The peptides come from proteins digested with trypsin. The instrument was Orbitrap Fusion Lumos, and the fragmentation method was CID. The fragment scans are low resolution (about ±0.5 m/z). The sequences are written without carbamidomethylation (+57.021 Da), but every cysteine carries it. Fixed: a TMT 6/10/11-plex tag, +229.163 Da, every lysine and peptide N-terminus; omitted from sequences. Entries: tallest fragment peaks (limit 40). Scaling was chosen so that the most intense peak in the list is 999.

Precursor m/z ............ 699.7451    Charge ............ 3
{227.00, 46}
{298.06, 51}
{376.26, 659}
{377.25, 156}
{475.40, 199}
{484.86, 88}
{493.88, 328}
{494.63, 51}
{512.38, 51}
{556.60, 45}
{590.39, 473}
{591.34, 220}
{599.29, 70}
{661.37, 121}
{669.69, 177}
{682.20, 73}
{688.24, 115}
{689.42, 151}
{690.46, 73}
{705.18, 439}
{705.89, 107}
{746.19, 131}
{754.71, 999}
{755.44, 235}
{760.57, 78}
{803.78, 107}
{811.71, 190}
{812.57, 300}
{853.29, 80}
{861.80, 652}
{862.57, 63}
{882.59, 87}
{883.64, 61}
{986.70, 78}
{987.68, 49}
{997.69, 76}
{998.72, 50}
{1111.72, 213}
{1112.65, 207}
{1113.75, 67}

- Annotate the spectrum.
  y1 +K 376.26, y2 +V 475.40, y3 +D 590.39, y4 +V 689.42, y5 +A 760.57, y7 +PE 986.70, y7^2 493.88, b6 882.59, b7 +D 997.69, b8 +N 1111.72, b8^2 556.60, b10^2 +PE 669.69, b11^2 +A 705.18, b12^2 +V 754.71, b14^2 +DV 861.80, y7-H2O^2 484.86, y9-H2O^2 599.29, b5 or b13^2 811.71, y1 M+1 377.25, y3 M+1 591.34, y4 M+1 690.46, b6 M+1 883.64, y7 M+1 987.68, b7 M+1 998.72

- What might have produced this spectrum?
  LLLEIADNPEAVDVK
Confidence in the match: 99%